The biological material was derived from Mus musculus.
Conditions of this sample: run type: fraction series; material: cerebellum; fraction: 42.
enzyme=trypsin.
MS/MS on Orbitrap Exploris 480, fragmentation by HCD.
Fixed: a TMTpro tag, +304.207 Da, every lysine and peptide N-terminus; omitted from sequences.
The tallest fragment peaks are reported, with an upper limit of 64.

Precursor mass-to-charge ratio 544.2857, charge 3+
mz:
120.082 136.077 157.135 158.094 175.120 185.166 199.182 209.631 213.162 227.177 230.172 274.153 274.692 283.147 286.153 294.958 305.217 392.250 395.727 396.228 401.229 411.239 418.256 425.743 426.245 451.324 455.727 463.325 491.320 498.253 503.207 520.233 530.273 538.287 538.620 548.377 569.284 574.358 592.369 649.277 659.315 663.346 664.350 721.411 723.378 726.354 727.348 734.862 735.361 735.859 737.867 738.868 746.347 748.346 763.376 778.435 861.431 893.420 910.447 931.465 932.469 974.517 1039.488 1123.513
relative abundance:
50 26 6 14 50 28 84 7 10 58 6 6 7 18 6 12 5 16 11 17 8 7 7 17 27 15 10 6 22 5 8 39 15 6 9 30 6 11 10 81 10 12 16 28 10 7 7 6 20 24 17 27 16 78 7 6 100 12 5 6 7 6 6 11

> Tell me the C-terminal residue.
Residue: arginine (R).

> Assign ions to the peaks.
imm. F 120.08
y1 175.12
b4 721.41
b2 491.32
y6-NH3 746.35
b1 392.25
y4-NH3 530.27
y1-NH3 158.09
y7-NH3 893.42
b3-H2O 574.36
y9-NH3 1123.51
y7++ 455.73
y5-NH3 659.32
b3 592.37
parent-H2O+++ 13C 538.62
y3-NH3 401.23
y6 763.38
y3 418.26
y3++ 209.63
a2 463.33
y8 1039.49
parent-H2O+++ 538.29
y4++ 274.15
y7 910.45
cleaved tag 305.22

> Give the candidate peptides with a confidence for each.
- SVTEFSEESRR, very strong, 99%

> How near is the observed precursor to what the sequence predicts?
Taking 544.2834 as the calculated m/z, the error equals +4.3 ppm.